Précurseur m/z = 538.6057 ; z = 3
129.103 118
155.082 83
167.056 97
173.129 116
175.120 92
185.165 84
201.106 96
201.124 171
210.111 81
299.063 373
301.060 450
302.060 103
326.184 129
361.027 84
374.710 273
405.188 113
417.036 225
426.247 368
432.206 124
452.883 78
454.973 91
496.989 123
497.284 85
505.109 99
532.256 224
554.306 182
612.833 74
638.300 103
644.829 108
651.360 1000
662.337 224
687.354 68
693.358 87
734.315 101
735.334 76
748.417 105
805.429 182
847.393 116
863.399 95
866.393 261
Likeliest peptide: MPPPPAAM[Oxidation]GPPGAPPGR 99%
Mods: oxidation on M8 | Molecular formula: C71H112N20O19S2 | Precursor mass error: +6.1 ppm | Explained intensity: 50% | Bond coverage: 10 of 16 | Species: Homo sapiens | Measured neutral mass: 1612.795 Da | Order not shown by the fragments: M1-P2, P4-A7, P14-G16
Peak identities:
129.103 118 <?>
155.082 83 <int GP>
167.056 97 <?>
173.129 116 <?>
175.120 92 <y1+>
185.165 84 <?>
201.106 96 <a2+>
201.124 171 <?>
210.111 81 <?>
299.063 373 <?>
301.060 450 <?>
302.060 103 <?>
326.184 129 <y7++>
361.027 84 <?>
374.710 273 <y8++>
405.188 113 <?>
417.036 225 <?>
426.247 368 <y4+>
432.206 124 <?>
452.883 78 <?>
454.973 91 <?>
496.989 123 <?>
497.284 85 <y5+>
505.109 99 <?>
532.256 224 <?>
554.306 182 <y6+>
612.833 74 <y14-CH4SO++>
638.300 103 <?>
644.829 108 <y14++>
651.360 1000 <y7+>
662.337 224 <b7+>
687.354 68 <?>
693.358 87 <y15++>
734.315 101 <?>
735.334 76 <?>
748.417 105 <y8+>
805.429 182 <y9+>
847.393 116 <?>
863.399 95 <?>
866.393 261 <b9+>

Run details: The origin of the sample is Homo sapiens. Frag. method: HCD.